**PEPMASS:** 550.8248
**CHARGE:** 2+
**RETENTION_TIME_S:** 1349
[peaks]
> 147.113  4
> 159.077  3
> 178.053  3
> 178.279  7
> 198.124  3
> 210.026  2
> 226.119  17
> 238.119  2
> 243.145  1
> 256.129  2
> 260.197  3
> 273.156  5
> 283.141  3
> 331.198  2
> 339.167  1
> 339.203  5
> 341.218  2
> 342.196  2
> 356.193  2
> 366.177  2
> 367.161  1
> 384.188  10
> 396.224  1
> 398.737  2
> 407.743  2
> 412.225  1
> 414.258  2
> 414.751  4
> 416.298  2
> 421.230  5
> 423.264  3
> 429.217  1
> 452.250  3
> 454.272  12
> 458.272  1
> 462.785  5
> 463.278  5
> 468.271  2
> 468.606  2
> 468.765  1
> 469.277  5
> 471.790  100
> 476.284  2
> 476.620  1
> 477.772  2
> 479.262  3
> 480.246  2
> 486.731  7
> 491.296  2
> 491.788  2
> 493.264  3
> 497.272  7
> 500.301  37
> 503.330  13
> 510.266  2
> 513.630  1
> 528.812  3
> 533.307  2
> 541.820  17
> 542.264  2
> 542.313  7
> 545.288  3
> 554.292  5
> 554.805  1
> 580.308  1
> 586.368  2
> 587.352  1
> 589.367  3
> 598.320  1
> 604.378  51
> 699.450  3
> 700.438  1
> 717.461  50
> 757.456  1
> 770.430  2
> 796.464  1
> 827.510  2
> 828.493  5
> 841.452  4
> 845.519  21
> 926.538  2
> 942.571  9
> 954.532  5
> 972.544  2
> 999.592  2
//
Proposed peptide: TGPQLTSRIK
Certainty: 0.99
Lower-ranked matches: none
Mods: none
Chemical formula: C47H85N15O15
Precursor mass error: +0.1 ppm
Intensity explained: 83%
Backbone bonds with an ion: 9 of 9
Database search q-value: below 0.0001
Protein: Protein DENND6A (DENND6A, Q8IWF6)
Position in protein: 489-498
Organism: Homo sapiens
What each peak is: {"147.113": "y(1)", "159.077": "b(2)", "198.124": "int PQ-28", "226.119": "int PQ", "238.119": "b(3)-18", "256.129": "b(3)", "260.197": "y(2)", "283.141": "int GPQ", "339.203": "int PQL", "356.193": "a(4)", "366.177": "b(4)-18", "367.161": "b(4)-17", "384.188": "b(4)", "396.224": "int GPQL", "412.225": "b(8)-18(2+)", "414.258": "y(7)-18(2+)", "414.751": "y(7)-17(2+)", "416.298": "y(3)", "421.230": "b(8)(2+)", "423.264": "y(7)(2+)", "458.272": "int LTSR", "462.785": "y(8)-18(2+)", "463.278": "y(8)-17(2+)", "468.765": "b(9)-18(2+)", "469.277": "a(5)", "471.790": "y(8)(2+)", "477.772": "b(9)(2+)", "479.262": "b(5)-18", "480.246": "b(5)-17", "491.296": "y(9)-18(2+)", "491.788": "y(9)-17(2+)", "497.272": "b(5)", "500.301": "y(9)(2+)", "503.330": "y(4)", "541.820": "parent-18(2+)", "542.313": "parent-17(2+)", "580.308": "b(6)-18", "586.368": "y(5)-18", "587.352": "y(5)-17", "598.320": "b(6)", "604.378": "y(5)", "699.450": "y(6)-18", "700.438": "y(6)-17", "717.461": "y(6)", "827.510": "y(7)-18", "828.493": "y(7)-17", "841.452": "b(8)", "845.519": "y(7)", "926.538": "a(9)", "942.571": "y(8)", "954.532": "b(9)", "999.592": "y(9)"}

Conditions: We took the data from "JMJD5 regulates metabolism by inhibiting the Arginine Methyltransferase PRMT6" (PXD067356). Organisms in this study: Homo sapiens and Mus musculus. Sample details: genotype: JMJD5 catalytically dead mutant. The protease used was trypsin. Fragmentation was carried out by HCD, with Orbitrap Fusion Lumos as the instrument.